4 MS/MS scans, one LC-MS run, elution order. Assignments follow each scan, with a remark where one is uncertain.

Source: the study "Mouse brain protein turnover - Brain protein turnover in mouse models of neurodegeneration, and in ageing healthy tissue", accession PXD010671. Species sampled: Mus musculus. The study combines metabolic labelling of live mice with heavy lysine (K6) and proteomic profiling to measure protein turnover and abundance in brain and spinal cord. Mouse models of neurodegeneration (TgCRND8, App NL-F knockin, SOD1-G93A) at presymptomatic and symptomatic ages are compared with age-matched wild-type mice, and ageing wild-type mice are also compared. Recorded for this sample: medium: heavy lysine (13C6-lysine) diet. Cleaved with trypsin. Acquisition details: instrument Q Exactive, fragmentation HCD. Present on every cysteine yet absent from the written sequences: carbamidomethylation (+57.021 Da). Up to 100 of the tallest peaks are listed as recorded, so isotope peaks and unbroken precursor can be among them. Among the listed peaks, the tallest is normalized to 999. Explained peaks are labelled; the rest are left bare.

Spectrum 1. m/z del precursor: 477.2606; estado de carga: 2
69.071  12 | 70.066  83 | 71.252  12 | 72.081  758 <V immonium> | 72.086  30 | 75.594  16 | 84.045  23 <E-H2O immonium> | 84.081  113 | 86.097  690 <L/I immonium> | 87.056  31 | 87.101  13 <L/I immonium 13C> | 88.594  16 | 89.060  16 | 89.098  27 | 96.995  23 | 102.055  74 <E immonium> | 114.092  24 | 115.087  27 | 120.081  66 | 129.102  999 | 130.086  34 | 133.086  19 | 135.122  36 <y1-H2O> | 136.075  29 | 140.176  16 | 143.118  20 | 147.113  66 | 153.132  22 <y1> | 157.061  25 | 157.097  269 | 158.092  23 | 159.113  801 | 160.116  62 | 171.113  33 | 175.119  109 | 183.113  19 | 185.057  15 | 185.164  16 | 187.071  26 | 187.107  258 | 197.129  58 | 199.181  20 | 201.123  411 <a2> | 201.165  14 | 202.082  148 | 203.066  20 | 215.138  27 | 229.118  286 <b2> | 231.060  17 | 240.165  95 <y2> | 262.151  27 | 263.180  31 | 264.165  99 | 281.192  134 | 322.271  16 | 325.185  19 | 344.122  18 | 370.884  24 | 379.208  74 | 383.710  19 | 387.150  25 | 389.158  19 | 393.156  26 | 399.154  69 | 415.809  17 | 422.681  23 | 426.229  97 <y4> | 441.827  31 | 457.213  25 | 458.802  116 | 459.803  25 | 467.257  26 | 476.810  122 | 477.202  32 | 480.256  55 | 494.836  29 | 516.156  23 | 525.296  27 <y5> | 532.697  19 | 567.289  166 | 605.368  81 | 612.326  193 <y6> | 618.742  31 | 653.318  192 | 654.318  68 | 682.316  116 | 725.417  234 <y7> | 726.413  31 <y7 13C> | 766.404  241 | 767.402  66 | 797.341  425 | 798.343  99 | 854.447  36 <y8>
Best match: VELSVGESK[Label:13C(6)], 80%; else anything else, 20%

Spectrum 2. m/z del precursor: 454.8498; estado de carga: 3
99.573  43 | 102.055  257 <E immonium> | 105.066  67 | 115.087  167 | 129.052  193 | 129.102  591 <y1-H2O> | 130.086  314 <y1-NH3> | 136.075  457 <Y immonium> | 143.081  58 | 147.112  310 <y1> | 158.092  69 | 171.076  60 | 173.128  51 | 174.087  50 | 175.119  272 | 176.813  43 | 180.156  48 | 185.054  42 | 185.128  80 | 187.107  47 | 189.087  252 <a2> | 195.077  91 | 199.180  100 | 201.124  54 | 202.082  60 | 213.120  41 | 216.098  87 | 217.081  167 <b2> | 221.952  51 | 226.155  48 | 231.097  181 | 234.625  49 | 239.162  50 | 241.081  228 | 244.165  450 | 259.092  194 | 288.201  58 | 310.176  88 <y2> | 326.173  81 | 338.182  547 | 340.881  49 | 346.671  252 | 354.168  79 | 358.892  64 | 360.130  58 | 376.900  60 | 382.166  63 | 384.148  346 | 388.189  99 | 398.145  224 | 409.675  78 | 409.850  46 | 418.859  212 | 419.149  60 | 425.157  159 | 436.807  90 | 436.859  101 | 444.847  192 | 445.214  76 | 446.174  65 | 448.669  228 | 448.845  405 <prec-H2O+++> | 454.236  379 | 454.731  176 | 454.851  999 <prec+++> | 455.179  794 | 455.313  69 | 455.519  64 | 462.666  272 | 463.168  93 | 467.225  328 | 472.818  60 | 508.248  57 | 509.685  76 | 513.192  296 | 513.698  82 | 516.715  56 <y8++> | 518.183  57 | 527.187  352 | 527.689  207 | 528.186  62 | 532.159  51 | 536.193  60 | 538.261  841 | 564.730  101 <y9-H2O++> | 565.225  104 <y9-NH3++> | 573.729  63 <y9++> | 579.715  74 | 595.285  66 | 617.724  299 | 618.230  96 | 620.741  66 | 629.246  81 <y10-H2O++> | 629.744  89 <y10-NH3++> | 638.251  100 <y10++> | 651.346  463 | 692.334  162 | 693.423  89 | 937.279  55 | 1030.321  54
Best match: SENISPEEEYK, carrying a calcium ion in place of two protons (+37.947 Da) at an undetermined site, 45%; else anything else, 55%

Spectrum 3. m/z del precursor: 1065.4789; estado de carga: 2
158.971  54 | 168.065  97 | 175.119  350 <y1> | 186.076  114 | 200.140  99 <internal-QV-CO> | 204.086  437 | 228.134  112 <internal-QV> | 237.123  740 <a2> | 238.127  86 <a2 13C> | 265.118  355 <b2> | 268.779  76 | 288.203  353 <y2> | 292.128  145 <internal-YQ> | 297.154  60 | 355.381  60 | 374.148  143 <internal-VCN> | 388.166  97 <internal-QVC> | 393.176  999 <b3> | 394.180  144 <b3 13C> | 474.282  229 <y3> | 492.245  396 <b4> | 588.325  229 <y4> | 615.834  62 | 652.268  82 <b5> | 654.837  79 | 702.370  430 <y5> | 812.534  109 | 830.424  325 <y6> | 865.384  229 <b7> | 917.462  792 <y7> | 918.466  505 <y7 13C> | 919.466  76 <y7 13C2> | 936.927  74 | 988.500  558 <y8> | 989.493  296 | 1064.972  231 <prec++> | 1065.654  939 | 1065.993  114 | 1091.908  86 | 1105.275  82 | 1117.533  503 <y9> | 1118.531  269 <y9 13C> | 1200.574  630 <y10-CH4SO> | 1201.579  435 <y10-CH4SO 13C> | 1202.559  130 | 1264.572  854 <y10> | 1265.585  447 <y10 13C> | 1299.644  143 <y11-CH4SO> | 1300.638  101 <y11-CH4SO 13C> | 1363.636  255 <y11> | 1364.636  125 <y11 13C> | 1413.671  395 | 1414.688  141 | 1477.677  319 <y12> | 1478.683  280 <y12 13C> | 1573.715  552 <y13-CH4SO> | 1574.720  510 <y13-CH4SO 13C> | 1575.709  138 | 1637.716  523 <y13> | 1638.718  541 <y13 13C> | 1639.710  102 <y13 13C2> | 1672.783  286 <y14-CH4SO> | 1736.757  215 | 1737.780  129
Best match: TYQVCNVM[Oxidation]EASQNNWLR as its M+1 isotope, 99%
Chemical formula: C89H137N27O30S2
Theoretical neutral mass: 2127.9466 Da
Matched intensity: 79%
Protein match: Ephrin type-A receptor 4 (Epha4, Q03137)
Protein positions: 69-85

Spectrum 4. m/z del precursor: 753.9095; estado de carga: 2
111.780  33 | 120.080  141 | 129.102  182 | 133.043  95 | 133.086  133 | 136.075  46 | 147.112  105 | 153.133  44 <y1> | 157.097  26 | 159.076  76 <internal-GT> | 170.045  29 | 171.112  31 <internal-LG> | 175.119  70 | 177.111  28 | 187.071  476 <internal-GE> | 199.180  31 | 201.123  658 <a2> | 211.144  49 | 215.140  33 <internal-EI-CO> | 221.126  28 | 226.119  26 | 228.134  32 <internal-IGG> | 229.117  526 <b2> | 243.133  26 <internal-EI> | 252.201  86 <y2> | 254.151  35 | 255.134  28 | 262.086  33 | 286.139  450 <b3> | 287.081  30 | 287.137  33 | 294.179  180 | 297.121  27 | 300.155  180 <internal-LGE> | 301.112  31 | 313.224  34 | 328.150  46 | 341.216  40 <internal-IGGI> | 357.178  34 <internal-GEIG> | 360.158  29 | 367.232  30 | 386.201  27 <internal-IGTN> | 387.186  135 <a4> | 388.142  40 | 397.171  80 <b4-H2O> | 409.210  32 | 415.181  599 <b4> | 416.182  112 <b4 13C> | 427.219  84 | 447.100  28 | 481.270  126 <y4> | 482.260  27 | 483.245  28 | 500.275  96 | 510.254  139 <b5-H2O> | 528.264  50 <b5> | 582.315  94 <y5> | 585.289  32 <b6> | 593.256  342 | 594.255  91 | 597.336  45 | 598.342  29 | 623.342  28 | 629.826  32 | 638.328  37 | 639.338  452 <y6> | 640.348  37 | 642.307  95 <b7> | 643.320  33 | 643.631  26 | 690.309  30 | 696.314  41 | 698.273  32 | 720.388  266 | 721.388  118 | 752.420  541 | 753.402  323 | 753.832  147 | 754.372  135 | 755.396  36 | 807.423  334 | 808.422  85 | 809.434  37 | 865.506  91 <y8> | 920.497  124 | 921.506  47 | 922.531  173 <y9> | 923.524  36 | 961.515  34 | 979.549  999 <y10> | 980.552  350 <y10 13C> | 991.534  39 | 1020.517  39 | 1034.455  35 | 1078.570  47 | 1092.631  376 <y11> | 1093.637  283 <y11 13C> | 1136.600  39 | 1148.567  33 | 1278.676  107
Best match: DLGEIGGIIGTNDVK[Label:13C(6)], 99%
Chemical formula: C58[13C]6H109N17O24
Theoretical neutral mass: 1505.8033 Da
Matched intensity: 57%